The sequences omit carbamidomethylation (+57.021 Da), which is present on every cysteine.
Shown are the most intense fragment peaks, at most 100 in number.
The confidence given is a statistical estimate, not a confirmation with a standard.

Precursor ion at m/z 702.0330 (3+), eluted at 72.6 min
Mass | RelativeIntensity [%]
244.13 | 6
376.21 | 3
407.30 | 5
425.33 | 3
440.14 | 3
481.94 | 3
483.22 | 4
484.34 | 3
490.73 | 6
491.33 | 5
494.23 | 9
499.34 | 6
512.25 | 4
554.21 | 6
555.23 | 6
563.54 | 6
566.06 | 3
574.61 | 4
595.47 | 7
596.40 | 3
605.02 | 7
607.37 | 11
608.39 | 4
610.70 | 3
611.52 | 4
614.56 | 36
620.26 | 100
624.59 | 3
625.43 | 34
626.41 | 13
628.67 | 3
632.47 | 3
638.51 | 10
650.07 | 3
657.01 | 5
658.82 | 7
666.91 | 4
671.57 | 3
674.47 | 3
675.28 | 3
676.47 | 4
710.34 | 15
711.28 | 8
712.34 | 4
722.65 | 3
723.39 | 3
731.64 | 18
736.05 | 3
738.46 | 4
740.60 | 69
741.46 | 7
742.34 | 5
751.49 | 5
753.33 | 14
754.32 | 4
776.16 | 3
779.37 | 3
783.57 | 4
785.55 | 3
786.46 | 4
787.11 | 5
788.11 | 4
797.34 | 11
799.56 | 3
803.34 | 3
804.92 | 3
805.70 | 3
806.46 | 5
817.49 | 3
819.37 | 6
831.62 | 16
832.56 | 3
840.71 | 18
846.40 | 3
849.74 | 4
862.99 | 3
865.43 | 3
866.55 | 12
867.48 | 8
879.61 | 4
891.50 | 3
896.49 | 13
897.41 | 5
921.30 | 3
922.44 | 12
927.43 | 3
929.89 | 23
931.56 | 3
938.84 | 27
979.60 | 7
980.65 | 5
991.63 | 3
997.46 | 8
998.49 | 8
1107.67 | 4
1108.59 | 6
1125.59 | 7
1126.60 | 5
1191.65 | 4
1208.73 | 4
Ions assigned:
mz,ion
244.13,y2
494.23,y4
710.34,y6
896.49,y7
997.46,y8
1125.59,y9
620.26,y10^2
740.60,y12^2
938.84,y16^2
425.33,b4
512.25,b5
625.43,b6
753.33,b7
866.55,b8
1107.67,b10
1208.73,b11
831.62,y14-H2O^2
607.37,b6-H2O
840.71,y14^2 or b15-H2O^2
922.44,b16-H2O^2 or b16-NH3^2
608.39,b6-H2O+i
626.41,b6+i
711.28,y6+i
754.32,b7+i
867.48,b8+i
897.41,y7+i
1126.60,y9+i
Candidate: LDPVSLQILQTWN[Deamidated]TSYPK (prob. 95%)
Modifications: deamidation on N13; Molecular formula: C97H150N22O30; Theoretical neutral mass: 2103.0888 Da

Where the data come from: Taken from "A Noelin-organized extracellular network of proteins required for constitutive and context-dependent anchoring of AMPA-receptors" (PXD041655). The study covers Mus musculus and Rattus norvegicus. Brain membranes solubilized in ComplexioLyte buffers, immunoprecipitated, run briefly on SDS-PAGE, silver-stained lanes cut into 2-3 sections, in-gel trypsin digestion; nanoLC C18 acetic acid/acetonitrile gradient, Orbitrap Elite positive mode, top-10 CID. Conditions of this sample: method: Orbitrap Elite, nanoLC-MS/MS, CID top-10, positive; genotype: wild type; treatment: affinity purification with anti-His-tag antibody. The digestion used trypsin. The technique used to fragment the peptides was CID. Fragment tolerance: 0.5 m/z.